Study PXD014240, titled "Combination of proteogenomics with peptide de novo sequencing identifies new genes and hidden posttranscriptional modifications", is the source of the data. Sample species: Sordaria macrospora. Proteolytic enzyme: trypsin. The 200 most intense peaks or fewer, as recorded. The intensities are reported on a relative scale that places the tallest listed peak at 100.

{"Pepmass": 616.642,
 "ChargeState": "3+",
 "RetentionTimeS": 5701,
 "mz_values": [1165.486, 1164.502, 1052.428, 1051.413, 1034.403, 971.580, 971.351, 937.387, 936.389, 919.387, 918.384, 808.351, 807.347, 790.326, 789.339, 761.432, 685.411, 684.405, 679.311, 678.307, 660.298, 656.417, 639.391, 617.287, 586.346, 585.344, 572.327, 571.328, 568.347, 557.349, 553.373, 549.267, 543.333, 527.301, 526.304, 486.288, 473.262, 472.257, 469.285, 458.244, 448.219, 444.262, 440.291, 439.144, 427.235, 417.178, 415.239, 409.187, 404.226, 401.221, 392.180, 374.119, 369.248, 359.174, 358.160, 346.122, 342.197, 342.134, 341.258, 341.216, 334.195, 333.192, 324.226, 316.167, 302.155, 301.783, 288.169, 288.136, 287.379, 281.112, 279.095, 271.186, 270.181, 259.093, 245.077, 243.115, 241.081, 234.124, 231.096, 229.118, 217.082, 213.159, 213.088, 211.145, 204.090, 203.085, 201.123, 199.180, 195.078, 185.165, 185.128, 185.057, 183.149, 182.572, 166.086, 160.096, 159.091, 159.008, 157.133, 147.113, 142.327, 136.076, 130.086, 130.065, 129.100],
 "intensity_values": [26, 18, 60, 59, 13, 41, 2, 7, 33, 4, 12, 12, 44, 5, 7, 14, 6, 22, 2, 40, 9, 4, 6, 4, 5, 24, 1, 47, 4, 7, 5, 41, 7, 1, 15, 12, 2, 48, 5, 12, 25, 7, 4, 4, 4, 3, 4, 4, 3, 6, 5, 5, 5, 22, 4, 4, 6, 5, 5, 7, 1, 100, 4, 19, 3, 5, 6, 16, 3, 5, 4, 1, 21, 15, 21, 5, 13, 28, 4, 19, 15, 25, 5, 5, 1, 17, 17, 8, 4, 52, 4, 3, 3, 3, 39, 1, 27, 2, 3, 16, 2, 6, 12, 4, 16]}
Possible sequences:
1) VLGVMALLDEEETDWK (confidence 99%)
Chemical formula: C82H130N18O28S | Monoisotopic mass: 1846.9023 Da | Intensity explained: 65% | Bond coverage: 13 of 15 | Source protein: Inorganic pyrophosphatase (SMACR_00229, A0A8S9A903) | Neutral mass: 1846.904 Da
Annotation:
m/z 129.10: y1-H2O
m/z 130.09: y1-NH3
m/z 147.11: y1
m/z 157.13: internal AL-CO
m/z 159.09: imm(W)
m/z 160.10: imm(W) 13C
m/z 185.13: internal AL
m/z 185.17: a2
m/z 201.12: internal LD-CO
m/z 203.09: internal MA
m/z 204.09: internal MA 13C
m/z 213.09: internal ET-H2O
m/z 213.16: b2
m/z 217.08: internal TD
m/z 229.12: internal LD
m/z 231.10: internal ET
m/z 241.08: internal EE-H2O
m/z 245.08: internal DE
m/z 259.09: internal EE
m/z 270.18: b3
m/z 271.19: b3 13C
m/z 288.14: internal GVM
m/z 302.16: internal VMA
m/z 316.17: y2-NH3
m/z 333.19: y2
m/z 334.20: y2 13C
m/z 346.12: internal ETD
m/z 358.16: internal LDE
m/z 359.17: internal GVMA
m/z 369.25: b4
m/z 374.12: internal DEE
m/z 401.22: internal LGVM
m/z 415.24: internal VMAL
m/z 448.22: y3
m/z 543.33: a6
m/z 549.27: y4
m/z 571.33: b6
m/z 572.33: b6 13C
m/z 656.42: a7
m/z 660.30: y5-H2O
m/z 678.31: y5
m/z 679.31: y5 13C
m/z 684.41: b7
m/z 685.41: b7 13C
m/z 789.34: y6-H2O
m/z 790.33: y6-NH3
m/z 807.35: y6
m/z 808.35: y6 13C
m/z 918.38: y7-H2O
m/z 919.39: y7-H2O 13C
m/z 936.39: y7
m/z 937.39: y7 13C
m/z 1034.40: y8-NH3
m/z 1051.41: y8
m/z 1164.50: y9